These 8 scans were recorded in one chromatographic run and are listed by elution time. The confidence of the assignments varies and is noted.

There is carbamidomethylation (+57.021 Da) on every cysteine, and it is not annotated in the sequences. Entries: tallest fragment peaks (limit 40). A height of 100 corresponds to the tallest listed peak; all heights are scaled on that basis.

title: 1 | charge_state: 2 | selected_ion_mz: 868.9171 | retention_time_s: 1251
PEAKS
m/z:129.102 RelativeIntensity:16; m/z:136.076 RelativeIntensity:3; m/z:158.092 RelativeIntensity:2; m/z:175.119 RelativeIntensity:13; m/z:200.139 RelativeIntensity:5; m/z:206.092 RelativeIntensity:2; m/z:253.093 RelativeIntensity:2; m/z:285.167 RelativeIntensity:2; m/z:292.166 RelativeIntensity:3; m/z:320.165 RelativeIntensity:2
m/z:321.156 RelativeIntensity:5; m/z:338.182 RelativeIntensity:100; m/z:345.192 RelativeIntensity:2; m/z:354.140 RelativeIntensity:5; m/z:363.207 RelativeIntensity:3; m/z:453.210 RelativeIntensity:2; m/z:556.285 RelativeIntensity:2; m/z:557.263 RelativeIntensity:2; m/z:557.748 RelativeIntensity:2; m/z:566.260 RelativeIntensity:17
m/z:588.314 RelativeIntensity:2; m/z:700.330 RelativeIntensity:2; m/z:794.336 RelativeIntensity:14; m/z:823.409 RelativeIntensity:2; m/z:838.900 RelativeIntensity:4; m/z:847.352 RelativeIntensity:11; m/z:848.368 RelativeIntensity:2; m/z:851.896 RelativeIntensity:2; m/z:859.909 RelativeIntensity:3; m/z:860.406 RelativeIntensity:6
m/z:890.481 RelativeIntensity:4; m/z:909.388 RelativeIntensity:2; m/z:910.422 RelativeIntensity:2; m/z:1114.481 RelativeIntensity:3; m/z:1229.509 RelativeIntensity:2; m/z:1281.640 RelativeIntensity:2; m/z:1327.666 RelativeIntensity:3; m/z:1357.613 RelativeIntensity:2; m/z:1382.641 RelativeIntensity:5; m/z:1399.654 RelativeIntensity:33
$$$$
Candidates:
1. AKYKDQRPCHDYR, probability 99%
Precursor mass error: -0.9 ppm; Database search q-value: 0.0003
Ions assigned: imm Y = 136.076, y1-NH3 = 158.092, y1 = 175.119, b2 = 200.139, internal HD = 253.093, internal QR = 285.167, internal KY = 292.166, y2-NH3 = 321.156, y2 = 338.182, b3-H2O = 345.192, y3 = 453.210, y8-NH3^2 = 557.748, y8^2 = 566.260, b5-H2O = 588.314, b11^2 = 700.330, y6 = 847.352, p-H2O^2 = 859.909, p-NH3^2 = 860.406, b7 = 890.481, y8-NH3 = 1114.481, y9-NH3 = 1229.509, y10-NH3 = 1357.613, b11 = 1399.654

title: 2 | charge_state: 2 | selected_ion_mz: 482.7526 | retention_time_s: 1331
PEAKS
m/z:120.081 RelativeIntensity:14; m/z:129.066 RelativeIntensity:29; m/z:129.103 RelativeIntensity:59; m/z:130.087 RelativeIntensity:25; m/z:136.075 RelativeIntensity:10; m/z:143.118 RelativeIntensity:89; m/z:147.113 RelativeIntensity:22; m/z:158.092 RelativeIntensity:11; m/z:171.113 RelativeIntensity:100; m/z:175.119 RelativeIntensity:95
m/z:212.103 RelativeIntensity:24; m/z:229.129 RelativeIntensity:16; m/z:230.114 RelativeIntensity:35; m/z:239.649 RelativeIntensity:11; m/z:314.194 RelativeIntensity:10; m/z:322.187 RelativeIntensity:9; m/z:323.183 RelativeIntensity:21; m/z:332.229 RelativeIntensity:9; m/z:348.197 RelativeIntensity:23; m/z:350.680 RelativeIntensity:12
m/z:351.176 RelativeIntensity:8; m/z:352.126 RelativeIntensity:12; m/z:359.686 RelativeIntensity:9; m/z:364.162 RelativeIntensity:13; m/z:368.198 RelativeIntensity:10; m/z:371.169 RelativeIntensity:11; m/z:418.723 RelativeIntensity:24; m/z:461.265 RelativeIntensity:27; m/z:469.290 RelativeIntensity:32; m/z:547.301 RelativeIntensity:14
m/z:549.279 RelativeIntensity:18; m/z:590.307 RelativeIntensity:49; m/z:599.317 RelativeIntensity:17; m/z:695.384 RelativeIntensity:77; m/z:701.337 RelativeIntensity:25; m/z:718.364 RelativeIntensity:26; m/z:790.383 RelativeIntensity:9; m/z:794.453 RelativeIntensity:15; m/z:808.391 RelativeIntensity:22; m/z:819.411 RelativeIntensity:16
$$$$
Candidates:
1. GATQEFRR, probability 65%
2. anything else, probability 35%
Ions assigned: imm F = 120.081, b2 = 129.066, y1-NH3 = 158.092, y1 = 175.119, b3-H2O = 212.103, b3 = 230.114, y2-NH3 = 314.194, y5-NH3^2 = 359.686, y5^2 = 368.198, y6^2 = 418.723, y3-NH3 = 461.265, y4-NH3 = 590.307, y5-NH3 = 718.364, b7 = 790.383, y6-NH3 = 819.411

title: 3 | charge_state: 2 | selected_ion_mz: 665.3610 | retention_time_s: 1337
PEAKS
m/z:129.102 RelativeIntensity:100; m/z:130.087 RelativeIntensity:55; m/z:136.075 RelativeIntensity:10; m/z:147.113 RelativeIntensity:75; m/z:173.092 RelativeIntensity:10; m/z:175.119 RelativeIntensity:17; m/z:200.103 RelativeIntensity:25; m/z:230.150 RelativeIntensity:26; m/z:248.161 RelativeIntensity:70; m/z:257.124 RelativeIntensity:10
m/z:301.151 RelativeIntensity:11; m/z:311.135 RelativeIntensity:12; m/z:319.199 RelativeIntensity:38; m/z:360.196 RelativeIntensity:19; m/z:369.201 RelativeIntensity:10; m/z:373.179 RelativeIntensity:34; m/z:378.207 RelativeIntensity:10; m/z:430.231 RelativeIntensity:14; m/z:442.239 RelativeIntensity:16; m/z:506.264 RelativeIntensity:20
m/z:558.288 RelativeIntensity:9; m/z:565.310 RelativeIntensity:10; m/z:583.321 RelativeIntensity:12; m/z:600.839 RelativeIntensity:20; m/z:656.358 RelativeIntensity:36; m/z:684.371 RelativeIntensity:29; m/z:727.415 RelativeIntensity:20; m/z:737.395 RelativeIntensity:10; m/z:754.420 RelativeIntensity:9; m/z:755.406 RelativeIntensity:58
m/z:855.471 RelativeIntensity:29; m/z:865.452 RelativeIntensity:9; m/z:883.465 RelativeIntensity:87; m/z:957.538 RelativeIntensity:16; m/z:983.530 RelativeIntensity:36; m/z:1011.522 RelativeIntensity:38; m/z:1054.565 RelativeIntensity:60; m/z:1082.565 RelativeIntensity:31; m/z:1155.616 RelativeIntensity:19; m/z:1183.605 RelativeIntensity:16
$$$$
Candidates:
1. ESRPLTAQQATK, probability 99%
Precursor mass error: +2.0 ppm; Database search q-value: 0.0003
Ions assigned: y1-H2O = 129.102, y1-NH3 = 130.087, y1 = 147.113, internal TA = 173.092, internal AQ = 200.103, y2-H2O = 230.150, y2 = 248.161, internal QQ = 257.124, internal TAQ = 301.151, y3 = 319.199, b7-H2O^2 = 369.201, b3 = 373.179, b7^2 = 378.207, y4-NH3 = 430.231, b8^2 = 442.239, b9^2 = 506.264, y5-NH3 = 558.288, b5-H2O = 565.310, b5 = 583.321, y11^2 = 600.839, p-H2O^2 = 656.358, b6 = 684.371, a7 = 727.415, b7-H2O = 737.395, b7 = 755.406, a8 = 855.471, b8-H2O = 865.452, b8 = 883.465, y9 = 957.538, a9 = 983.530, b9 = 1011.522, a10 = 1054.565, b10 = 1082.565, a11 = 1155.616, b11 = 1183.605

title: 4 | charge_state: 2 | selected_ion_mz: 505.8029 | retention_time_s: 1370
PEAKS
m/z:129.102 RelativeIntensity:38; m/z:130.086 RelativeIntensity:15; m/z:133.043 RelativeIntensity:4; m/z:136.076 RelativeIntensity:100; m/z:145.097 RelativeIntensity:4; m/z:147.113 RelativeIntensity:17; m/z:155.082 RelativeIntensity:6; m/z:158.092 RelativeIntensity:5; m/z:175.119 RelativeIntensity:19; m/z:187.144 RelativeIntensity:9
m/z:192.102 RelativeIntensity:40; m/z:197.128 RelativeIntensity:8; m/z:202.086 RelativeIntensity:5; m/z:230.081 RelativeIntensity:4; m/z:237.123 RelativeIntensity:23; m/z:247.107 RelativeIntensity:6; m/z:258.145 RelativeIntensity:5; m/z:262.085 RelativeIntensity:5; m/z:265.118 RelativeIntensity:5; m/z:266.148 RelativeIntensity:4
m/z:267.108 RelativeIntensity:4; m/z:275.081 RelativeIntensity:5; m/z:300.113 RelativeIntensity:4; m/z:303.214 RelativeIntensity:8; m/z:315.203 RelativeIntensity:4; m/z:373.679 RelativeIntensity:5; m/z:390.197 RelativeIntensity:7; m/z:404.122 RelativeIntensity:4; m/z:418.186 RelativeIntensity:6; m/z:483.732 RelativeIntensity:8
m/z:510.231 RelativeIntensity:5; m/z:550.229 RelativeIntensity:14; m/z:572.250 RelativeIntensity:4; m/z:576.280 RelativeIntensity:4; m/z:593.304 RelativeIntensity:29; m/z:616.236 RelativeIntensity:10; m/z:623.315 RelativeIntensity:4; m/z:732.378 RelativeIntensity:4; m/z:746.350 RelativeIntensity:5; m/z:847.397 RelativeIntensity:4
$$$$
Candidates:
1. ATAHELIKK, probability 75%
2. anything else, probability 25%
Ions assigned: y1-H2O = 129.102, y1-NH3 = 130.086, a2 = 145.097, y1 = 147.113, b2-H2O = 155.082, b5 = 510.231, b6 = 623.315

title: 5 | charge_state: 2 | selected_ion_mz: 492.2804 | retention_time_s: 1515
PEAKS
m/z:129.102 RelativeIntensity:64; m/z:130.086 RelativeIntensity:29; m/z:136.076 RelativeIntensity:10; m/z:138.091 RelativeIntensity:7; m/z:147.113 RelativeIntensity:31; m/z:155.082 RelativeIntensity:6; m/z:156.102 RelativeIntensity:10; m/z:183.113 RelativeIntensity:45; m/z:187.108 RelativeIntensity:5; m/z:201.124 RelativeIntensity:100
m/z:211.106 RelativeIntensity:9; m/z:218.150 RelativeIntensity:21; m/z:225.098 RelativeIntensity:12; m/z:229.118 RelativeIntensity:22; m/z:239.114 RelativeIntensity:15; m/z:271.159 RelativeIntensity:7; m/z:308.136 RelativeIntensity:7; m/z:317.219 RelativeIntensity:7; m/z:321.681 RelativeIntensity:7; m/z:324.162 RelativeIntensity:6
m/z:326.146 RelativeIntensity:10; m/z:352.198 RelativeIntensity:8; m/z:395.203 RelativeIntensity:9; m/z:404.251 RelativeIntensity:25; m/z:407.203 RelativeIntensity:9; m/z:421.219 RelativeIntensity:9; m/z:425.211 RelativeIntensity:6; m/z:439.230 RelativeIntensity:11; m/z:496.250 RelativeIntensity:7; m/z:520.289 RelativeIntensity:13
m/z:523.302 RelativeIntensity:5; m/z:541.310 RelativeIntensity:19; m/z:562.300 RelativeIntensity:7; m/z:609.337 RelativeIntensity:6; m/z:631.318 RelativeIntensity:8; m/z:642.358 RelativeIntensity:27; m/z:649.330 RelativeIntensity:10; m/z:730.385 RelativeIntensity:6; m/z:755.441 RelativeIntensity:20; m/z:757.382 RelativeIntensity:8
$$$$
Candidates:
1. EVLTHSVAK, probability 99%
Precursor mass error: +1.5 ppm; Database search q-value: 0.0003
Ions assigned: y1-H2O = 129.102, y1-NH3 = 130.086, y1 = 147.113, internal SV = 187.108, a2 = 201.124, b2-H2O = 211.106, y2 = 218.150, internal HS = 225.098, b2 = 229.118, internal TH = 239.114, y5^2 = 271.159, internal THS-H2O = 308.136, y3 = 317.219, y6^2 = 321.681, internal THS = 326.146, internal LTH = 352.198, internal HSVA = 395.203, y4 = 404.251, internal THSV = 425.211, internal LTHS = 439.230, y5-H2O = 523.302, y5 = 541.310, b5-H2O = 562.300, y6 = 642.358, b6-H2O = 649.330, y7 = 755.441

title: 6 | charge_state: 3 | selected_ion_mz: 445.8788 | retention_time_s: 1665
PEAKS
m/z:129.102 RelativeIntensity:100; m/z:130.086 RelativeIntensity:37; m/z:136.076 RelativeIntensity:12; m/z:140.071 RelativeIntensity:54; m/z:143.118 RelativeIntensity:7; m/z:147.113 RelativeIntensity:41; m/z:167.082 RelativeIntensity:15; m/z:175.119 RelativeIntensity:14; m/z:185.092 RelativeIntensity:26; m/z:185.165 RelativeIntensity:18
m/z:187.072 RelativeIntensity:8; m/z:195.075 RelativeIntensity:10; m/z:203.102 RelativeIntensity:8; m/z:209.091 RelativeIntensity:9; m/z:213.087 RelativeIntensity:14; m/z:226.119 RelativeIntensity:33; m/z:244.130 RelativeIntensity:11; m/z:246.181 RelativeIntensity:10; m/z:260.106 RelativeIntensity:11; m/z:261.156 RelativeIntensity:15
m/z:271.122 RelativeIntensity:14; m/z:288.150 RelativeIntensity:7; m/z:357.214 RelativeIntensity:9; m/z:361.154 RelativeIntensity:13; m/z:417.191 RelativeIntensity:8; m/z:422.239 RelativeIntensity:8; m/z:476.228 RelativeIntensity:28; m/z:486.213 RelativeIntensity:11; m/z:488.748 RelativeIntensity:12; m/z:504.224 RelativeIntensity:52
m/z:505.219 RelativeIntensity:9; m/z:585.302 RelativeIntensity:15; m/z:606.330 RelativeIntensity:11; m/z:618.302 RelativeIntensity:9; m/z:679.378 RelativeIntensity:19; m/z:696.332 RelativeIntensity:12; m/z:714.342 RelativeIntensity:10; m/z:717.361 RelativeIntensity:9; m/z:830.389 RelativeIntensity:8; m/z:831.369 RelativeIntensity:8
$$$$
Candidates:
1. ETEGLREEMNK, probability 90%
Precursor mass error: +0.7 ppm; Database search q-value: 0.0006
Ions assigned: y1-H2O = 129.102, y1-NH3 = 130.086, y1 = 147.113, a2 = 203.102, b2-H2O = 213.087, y2-NH3 = 244.130, y2 = 261.156, y8^2 = 488.748

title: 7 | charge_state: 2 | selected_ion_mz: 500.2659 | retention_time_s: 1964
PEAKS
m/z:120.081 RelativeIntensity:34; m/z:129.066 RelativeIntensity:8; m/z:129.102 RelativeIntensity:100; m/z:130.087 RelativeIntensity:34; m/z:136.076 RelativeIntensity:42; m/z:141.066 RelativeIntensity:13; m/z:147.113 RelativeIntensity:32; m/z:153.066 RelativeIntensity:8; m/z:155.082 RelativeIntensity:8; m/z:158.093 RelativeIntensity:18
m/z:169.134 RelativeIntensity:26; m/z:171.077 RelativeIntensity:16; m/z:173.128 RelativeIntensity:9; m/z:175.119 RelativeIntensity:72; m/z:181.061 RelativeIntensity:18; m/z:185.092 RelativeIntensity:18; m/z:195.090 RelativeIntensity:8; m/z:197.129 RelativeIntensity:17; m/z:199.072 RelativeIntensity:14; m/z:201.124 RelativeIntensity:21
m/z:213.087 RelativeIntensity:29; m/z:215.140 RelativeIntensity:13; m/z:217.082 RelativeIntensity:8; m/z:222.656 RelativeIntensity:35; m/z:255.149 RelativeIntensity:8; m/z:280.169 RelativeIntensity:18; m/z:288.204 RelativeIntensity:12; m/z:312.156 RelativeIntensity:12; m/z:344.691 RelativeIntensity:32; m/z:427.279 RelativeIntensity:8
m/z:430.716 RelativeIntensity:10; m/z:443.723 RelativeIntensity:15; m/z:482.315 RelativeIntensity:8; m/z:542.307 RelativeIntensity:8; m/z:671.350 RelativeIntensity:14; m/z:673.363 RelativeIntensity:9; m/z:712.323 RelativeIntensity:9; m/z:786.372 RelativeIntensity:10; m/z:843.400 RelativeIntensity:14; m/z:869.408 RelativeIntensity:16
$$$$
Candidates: not identified

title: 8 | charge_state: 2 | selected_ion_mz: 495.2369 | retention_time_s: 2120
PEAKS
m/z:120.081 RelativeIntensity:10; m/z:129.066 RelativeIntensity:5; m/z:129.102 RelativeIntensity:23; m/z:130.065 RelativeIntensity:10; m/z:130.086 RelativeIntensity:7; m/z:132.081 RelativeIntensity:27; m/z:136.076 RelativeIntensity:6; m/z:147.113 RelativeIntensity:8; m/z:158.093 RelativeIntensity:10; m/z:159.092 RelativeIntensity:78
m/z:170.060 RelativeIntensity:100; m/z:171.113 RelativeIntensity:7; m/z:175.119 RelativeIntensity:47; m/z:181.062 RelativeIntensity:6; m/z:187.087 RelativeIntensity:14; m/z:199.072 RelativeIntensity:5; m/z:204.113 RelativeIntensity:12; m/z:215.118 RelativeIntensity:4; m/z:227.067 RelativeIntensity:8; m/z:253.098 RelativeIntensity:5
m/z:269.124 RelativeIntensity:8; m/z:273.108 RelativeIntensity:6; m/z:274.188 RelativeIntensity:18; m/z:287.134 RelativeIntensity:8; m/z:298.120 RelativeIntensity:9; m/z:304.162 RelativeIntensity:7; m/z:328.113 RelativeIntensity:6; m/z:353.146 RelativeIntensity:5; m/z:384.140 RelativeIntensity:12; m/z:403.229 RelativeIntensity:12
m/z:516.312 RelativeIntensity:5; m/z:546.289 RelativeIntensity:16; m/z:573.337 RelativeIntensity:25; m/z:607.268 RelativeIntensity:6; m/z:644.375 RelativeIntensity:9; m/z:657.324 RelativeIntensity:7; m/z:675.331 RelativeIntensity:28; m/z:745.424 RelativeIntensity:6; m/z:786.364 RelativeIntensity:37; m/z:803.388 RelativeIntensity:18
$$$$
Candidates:
1. WQPKDCR, probability 65%
2. anything else, probability 35%
Ions assigned: y1-NH3 = 158.093, imm W = 159.092, y1 = 175.119, b2-NH3 = 298.120, y5-H2O = 657.324, y5 = 675.331, y6-NH3 = 786.364, y6 = 803.388

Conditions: The proteins were cleaved with trypsin. Instrument: Q Exactive (fragmentation by HCD).